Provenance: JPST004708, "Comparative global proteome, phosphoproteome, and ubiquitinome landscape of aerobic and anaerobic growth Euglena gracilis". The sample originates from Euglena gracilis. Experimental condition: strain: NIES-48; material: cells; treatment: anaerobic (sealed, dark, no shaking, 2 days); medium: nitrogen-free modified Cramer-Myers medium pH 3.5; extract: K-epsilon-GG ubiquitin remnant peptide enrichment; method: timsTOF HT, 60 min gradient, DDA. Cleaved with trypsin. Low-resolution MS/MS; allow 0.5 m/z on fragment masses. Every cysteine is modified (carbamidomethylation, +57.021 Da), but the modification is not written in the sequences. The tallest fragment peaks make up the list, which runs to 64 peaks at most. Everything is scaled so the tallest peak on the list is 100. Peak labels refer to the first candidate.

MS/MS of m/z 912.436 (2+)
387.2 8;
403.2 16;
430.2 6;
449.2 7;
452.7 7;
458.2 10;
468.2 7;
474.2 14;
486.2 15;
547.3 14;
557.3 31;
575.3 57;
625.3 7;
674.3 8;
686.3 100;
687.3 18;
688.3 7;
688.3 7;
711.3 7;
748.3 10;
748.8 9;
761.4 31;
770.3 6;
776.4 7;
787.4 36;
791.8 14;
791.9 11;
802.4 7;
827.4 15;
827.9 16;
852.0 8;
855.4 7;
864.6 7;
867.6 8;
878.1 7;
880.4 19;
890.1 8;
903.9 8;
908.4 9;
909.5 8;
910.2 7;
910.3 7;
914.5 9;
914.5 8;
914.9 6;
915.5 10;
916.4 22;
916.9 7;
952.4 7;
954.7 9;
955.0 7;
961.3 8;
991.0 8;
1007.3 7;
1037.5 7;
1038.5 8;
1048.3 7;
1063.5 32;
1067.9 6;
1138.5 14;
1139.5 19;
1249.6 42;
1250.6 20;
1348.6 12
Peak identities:
y3 +EVR 403.2
y4 +A 474.2
y6 +PD 686.3
y7 +T 787.4
y8 +E 916.4
y9 +M[Oxidation] 1063.5
y10 +W 1249.6
y10++ 625.3
y11 +V 1348.6
y12++ +F 748.3
y13++ +S 791.8
y14++ +A 827.9
b6 575.3
b7 +W 761.4
b8 +M[Oxidation] 908.4
b9 +E 1037.5
b10 +T 1138.5
y7-NH3 770.3
b5-H2O 458.2
b6-H2O 557.3
a6 547.3
a8 880.4
y6 isotope 687.3
y10 isotope 1250.6
Peptide matches: {"GLASFVWM[Oxidation]ETPDAEVR": "high, 99%"}
PTMs: oxidation on M8; Formula: C81H122N20O26S; Calculated mass: 1822.8560 Da; Share of listed intensity explained: 63%; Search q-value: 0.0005; Measured neutral mass: 1822.857 Da; Residues whose order the peaks leave open: G1-L2, P11-D12, E14-R16